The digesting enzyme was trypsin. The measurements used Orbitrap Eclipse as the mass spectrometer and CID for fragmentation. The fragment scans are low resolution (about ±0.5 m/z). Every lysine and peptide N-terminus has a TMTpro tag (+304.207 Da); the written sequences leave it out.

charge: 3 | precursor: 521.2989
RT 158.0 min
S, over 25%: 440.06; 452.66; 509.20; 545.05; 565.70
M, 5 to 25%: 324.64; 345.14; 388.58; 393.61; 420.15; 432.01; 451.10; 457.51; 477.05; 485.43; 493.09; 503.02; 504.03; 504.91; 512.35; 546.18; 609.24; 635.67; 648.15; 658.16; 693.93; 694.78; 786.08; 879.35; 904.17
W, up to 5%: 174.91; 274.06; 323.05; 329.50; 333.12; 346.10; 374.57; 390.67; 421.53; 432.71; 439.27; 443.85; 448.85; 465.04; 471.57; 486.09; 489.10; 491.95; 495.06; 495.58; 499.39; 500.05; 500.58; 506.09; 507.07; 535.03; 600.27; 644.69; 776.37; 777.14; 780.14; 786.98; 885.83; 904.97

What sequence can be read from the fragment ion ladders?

Precursor record: m/z 521.2989 | charge 3+ | neutral mass 1560.875 Da.

From a start of water plus a proton (19.018), the y ions read from the C-terminal end:
y1 174.91: +155.89 = R
y2 274.06: +99.15 = V
y3 345.14: +71.08 = A
y4 432.01: +86.87 = S
y5 545.05: +113.04 = L/I
y6 658.16: +113.11 = L/I
MH+ minus the last y ion: 903.72 = residues not identified by this step

Beginning at a proton (1.007), read the b ions from the N-terminus:
b1 420.15: +419.14 = D with the terminal +304.21
b2 535.03: +114.88 = D
b3 648.15: +113.12 = L/I
b5 904.17: +256.02 = perhaps Q + Q

Partial sequence: DDL{256.02}LLSAVR. L is written for L/I.

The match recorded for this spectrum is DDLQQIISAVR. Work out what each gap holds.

256.02: QQ, 256.117 by calculation
The peptide's calculated mass is 1560.880 Da.

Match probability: 99%
Assignments:
- b6++, 509.20
- y5, 545.05
- b5++, 452.66
- b7++, 565.70
- b4++, 388.58
- y4, 432.01
- b8++, 609.24
- y5 isotope, 546.18
- y6, 658.16
- y3, 345.14
- b1, 420.15
- y7++, 393.61
- y8++, 457.51
- b3, 648.15
- b5, 904.17
- a2, 507.07
- y2, 274.06
- b2, 535.03
- y1, 174.91
- y6++, 329.50